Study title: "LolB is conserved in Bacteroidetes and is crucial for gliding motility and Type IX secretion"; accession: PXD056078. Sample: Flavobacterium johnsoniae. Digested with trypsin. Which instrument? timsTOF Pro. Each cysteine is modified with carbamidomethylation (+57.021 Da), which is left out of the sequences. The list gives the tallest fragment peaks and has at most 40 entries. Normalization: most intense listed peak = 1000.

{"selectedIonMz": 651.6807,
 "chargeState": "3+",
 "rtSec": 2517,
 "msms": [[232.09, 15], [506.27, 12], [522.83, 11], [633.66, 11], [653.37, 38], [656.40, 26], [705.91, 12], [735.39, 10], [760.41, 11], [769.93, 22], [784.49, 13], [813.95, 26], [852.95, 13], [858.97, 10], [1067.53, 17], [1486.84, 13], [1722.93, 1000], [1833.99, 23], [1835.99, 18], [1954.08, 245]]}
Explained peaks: 656.40 y6, 784.49 y7, 522.83 y9²⁺, 769.93 y13²⁺, 1722.93 y15, 1833.99 y16-H2O
Rank 1: TEPSEHLDFIKPLLEGK (prob. 90%)
Modifications: none; Explained intensity: 71%; Observed mass: 1952.020 Da; Residues the ladder does not order: T1-E2, P3-S4, E5-D8, F9-I10, P12-K17